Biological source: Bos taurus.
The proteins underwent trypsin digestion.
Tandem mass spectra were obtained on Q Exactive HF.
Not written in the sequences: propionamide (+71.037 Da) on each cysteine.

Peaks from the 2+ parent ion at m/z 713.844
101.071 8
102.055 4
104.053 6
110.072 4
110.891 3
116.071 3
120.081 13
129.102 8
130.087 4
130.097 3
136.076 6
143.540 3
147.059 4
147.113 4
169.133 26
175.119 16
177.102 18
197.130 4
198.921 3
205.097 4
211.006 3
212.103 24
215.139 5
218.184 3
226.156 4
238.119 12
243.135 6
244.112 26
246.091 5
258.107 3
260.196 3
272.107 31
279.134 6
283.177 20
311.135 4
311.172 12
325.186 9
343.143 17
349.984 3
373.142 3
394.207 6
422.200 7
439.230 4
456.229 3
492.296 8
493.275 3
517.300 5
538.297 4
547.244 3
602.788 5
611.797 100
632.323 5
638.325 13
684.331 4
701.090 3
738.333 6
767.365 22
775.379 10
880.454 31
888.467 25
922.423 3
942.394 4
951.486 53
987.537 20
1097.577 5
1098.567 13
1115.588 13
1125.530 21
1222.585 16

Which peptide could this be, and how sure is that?
GFPCALENTFTR
ID confidence: 99%

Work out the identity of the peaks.
102.055 -> imm E, 120.081 -> imm F, 175.119 -> y1, 177.102 -> a2, 205.097 -> b2, 215.139 -> int LE-CO, 243.135 -> int LE, 244.112 -> int PC-CO, 246.091 -> int CA, 272.107 -> int PC, 343.143 -> int PCA, 456.229 -> int PCAL, 602.788 -> y10-H2O²⁺, 611.797 -> y10²⁺, 638.325 -> y5, 767.365 -> y6, 880.454 -> y7, 951.486 -> y8, 1125.530 -> y9, 1222.585 -> y10

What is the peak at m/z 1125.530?
That's y9 at m/z 1125.530, in other words the last 9 residues (CALENTFTR), charge 1+.

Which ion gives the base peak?
Assignment for m/z 611.797: y10²⁺, i.e. the last 10 residues (PCALENTFTR), charge 2+.

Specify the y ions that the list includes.
y1, y5, y6, y7, y8, y9 and y10.

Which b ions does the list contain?
b2.